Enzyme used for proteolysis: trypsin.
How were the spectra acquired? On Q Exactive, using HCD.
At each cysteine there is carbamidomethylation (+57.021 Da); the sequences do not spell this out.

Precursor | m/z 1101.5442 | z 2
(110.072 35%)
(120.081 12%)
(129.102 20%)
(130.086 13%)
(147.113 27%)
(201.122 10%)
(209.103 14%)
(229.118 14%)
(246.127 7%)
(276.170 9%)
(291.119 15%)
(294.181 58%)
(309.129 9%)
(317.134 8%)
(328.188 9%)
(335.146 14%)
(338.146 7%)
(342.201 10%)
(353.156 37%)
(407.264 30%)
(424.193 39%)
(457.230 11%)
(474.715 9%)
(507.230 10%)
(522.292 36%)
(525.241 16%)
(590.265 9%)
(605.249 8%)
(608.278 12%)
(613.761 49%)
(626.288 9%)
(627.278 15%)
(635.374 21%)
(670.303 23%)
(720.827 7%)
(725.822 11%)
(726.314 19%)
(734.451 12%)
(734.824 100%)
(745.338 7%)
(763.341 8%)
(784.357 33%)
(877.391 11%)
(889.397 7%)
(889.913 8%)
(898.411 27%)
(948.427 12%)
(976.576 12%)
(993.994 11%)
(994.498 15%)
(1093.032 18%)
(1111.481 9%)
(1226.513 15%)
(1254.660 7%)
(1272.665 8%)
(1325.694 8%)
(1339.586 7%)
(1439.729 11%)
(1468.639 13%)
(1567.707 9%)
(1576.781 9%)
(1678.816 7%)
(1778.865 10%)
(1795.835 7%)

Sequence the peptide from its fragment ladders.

Neutral precursor mass: 2201.074 Da, from m/z 1101.5442 at charge 2+.

Starting from water plus a proton (19.018), the y series reads from the C-terminus:
y1 147.113: +128.095 = K
y2 294.181: +147.068 = F
y3 407.264: +113.083 = L/I
y4 522.292: +115.028 = D
y5 635.374: +113.082 = L/I
y6 734.451: +99.077 = V
y8 976.576: +242.125 = a gap that could be E + L/I, or K + N
y10 1254.660: +278.084 = a gap that could be D + Y, or M + M(+15.99)
y11 1325.694: +71.034 = A
y12 1439.729: +114.035 = N
y13 1576.781: +137.052 = H
Subtract the last y ion from the whole peptide (MH+): 625.30 = residues left unassigned

Reading from the N-terminal end, the b series starts at a proton (1.007):
b? 353.156: +352.149 = residues left unassigned
b? 424.193: +71.037 = A
b? 525.241: +101.048 = T
b? 626.288: +101.047 = T
b? 763.341: +137.053 = H
b? 877.391: +114.050 = N
b? 948.427: +71.036 = A
b? 1111.481: +163.054 = Y
b? 1226.513: +115.032 = D
b? 1339.586: +113.073 = L/I
b? 1468.639: +129.053 = E
b? 1567.707: +99.068 = V
b? 1795.835: +228.128 = a gap that could be D + L/I, or E + V
Gap from the last b ion to MH+ - H2O: 388.24 = residues left unassigned

Partial sequence: {352.149}ATTHNAYDLEVLDLFK. L is written for L/I.

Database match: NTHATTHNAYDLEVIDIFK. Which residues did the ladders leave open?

NTH weighs 352.150, for the gap of 352.149.
The whole peptide comes to 2201.075 Da, against 2201.074 measured.

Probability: 0.99
Assignments: y1 (147.113); y2 (294.181); y3 (407.264); y4 (522.292); y5 (635.374); y6 (734.451); y8 (976.576); y10 (1254.660); y11 (1325.694); y12 (1439.729); y13 (1576.781); y17^2+ (993.994); b3 (353.156); b4 (424.193); b5 (525.241); b6 (626.288); b7 (763.341); b8 (877.391); b9 (948.427); b9^2+ (474.715); b10 (1111.481); b11 (1226.513); b11^2+ (613.761); b12 (1339.586); b12^2+ (670.303); b13 (1468.639); b13^2+ (734.824); b14 (1567.707); b14^2+ (784.357); b16 (1795.835); b16^2+ (898.411); y1-H2O (129.102); y1-NH3 (130.086); y2-H2O (276.170); b3-H2O (335.146); b5-H2O (507.230); b6-H2O (608.278); b7-H2O (745.338); b11-NH3^2+ (605.249); b13-H2O^2+ (725.822); b13-NH3^2+ (726.314); b16-H2O^2+ (889.397); prec-NH3^2+ (1093.032); int. DL-CO (201.122); int. HA (209.103); int. DL (229.118); int. VID (328.188); int. LEV (342.201); int. DLEV (457.230); imm(H) (110.072); imm(F) (120.081); y17^2+ 13C (994.498)